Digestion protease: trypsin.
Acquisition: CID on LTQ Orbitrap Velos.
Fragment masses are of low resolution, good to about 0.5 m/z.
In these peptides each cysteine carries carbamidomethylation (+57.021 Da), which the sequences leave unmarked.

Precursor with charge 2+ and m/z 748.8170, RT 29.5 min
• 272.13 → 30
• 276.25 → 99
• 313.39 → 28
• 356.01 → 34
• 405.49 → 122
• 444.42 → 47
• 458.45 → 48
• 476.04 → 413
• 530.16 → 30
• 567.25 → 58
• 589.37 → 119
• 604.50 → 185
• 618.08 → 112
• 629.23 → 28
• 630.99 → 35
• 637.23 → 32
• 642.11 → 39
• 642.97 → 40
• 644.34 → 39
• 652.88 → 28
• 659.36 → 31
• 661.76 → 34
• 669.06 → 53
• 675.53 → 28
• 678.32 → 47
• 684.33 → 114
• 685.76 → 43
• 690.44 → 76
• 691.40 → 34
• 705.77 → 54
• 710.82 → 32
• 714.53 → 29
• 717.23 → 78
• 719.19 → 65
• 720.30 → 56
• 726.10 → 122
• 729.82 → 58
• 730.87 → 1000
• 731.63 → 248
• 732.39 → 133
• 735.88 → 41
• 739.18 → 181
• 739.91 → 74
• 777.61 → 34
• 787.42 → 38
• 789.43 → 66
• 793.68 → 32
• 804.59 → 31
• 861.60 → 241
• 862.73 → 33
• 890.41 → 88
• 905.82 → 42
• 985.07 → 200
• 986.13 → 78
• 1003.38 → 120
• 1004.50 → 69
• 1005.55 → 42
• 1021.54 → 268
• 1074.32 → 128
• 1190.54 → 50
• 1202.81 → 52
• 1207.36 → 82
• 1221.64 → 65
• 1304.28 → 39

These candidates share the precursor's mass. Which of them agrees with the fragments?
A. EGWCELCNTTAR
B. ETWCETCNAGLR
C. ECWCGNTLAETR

The answer is C. Number of matched b and y ions: 2 for A, 4 for B and 12 for C.

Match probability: 0.99
Assigned peaks:
m/z 272.13: b2-H2O
m/z 276.25: y2
m/z 405.49: y3
m/z 476.04: b3 or y4
m/z 589.37: y5
m/z 604.50: y10(2+)
m/z 618.08: b4-H2O
m/z 684.33: y11(2+)
m/z 690.44: y6
m/z 691.40: y6 isotope
m/z 739.91: precursor-H2O(2+)
m/z 787.42: y7-NH3
m/z 789.43: b6-H2O
m/z 804.59: y7
m/z 861.60: y8
m/z 862.73: y8 isotope
m/z 890.41: b7-H2O
m/z 1003.38: b8-H2O or y9-H2O
m/z 1021.54: y9 or b8
m/z 1074.32: b9-H2O
m/z 1190.54: y10-NH3
m/z 1207.36: y10
m/z 1221.64: b10